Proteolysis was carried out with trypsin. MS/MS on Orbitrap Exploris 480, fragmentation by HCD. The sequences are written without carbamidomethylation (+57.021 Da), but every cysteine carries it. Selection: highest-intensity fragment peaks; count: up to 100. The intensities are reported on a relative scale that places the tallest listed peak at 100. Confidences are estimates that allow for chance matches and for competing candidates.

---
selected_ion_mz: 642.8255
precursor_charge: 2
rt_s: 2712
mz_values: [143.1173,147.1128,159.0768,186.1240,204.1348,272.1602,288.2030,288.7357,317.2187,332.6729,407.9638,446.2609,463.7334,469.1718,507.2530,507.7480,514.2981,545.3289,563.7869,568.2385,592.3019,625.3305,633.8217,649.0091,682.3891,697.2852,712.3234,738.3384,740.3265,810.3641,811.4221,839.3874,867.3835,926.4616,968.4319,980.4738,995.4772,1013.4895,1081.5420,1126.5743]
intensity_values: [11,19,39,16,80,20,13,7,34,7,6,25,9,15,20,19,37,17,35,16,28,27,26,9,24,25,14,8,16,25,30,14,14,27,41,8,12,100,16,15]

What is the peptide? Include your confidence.
* TGLSDEHVEIGK: 99%

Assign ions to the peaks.
m/z 1013.4895: y9
m/z 204.1348: y2
m/z 968.4319: b9
m/z 159.0768: b2
m/z 563.7869: y10++
m/z 317.2187: y3
m/z 592.3019: y11++
m/z 926.4616: y8
m/z 633.8217: precursor-H2O++
m/z 446.2609: y4
m/z 682.3891: y6
m/z 507.2530: y9++
m/z 272.1602: b3
m/z 147.1128: y1
m/z 545.3289: y5
m/z 740.3265: b7
m/z 186.1240: y2-H2O
m/z 1126.5743: y10
m/z 839.3874: b8
m/z 712.3234: a7
m/z 995.4772: y9-H2O
m/z 463.7334: y8++